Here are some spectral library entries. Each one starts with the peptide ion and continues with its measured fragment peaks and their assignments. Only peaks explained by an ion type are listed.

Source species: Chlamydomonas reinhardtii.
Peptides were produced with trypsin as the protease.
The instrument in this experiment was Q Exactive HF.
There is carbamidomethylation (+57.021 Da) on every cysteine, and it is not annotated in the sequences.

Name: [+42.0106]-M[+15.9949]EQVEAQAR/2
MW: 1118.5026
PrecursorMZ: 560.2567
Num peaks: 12
102.055 4 E immonium
112.087 4 R-NH3 immonium
158.093 4 y1-NH3
175.119 28 y1
190.053 20 b1
229.131 3 y2-NH3
246.156 4 y2
445.251 32 y4
574.294 53 y5
673.360 100 y6
784.394 32 y7-NH3
930.467 35 y8
Est. probability: 99%

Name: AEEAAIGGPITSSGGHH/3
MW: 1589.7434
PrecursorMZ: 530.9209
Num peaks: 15
110.071 6 H immonium
156.076 5 y1
173.093 14 a2
201.087 19 b2
272.122 6 int EAA
312.117 6 b3-H2O
330.129 8 b3
407.175 9 y4
472.200 10 b5
494.209 25 y5
581.240 41 y6
682.288 100 y7
795.383 11 y8
892.424 16 y9
1006.468 58 y11
Est. probability: 99%

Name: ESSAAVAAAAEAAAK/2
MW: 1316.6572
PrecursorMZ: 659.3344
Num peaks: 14
129.102 7 y1-H2O
147.113 5 y1
199.072 5 b2-H2O
201.123 4 y2-NH3
286.103 9 b3-H2O
357.141 21 b4-H2O
360.221 6 y4
428.182 21 b5-H2O
446.192 5 b5
631.342 24 y7
702.378 42 y8
773.421 100 y9
872.481 47 y10
943.517 24 y11
Est. probability: 99%